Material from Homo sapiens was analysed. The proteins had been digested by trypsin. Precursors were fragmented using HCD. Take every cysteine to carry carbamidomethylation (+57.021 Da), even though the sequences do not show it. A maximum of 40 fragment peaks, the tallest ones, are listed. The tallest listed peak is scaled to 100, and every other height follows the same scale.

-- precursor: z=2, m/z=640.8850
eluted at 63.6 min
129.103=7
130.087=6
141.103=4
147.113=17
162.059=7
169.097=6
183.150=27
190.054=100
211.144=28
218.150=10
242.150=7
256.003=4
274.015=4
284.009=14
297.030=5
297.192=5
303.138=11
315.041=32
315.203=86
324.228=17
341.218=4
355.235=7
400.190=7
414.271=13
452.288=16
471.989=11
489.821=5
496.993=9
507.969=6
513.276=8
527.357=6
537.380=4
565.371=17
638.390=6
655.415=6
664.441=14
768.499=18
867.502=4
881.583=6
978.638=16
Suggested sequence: (+42.01)-M(+15.99)LPLLQLVPAK
Estimated confidence: almost certain, 99%
Modifications: acetylation on the N-terminus and oxidation on M1
Calculated monoisotopic mass: 1279.7574 Da
Error: -1.5 ppm
Protein match: SIGLEC family-like protein 1 (SIGLECL1, Q8N7X8)
Species: Homo sapiens
Order not shown by the fragments: none
Assignments:
129.103=7 = y1-H2O
130.087=6 = y1-NH3
141.103=4 = internal PA-CO
147.113=17 = y1
162.059=7 = a1
169.097=6 = internal PA
183.150=27 = internal LP-CO
190.054=100 = b1
211.144=28 = internal LP
218.150=10 = y2
242.150=7 = internal LQ
256.003=4 = unassigned
274.015=4 = unassigned
284.009=14 = unassigned
297.030=5 = unassigned
297.192=5 = y3-H2O
303.138=11 = b2
315.041=32 = unassigned
315.203=86 = y3
324.228=17 = internal LPL
341.218=4 = internal QLV
355.235=7 = internal LLQ
400.190=7 = b3
414.271=13 = y4
452.288=16 = internal PLLQ
471.989=11 = unassigned
489.821=5 = y9^2
496.993=9 = unassigned
507.969=6 = unassigned
513.276=8 = b4
527.357=6 = y5
537.380=4 = unassigned
565.371=17 = internal PLLQL
638.390=6 = y6-NH3
655.415=6 = y6
664.441=14 = internal PLLQLV
768.499=18 = y7
867.502=4 = b7
881.583=6 = y8
978.638=16 = y9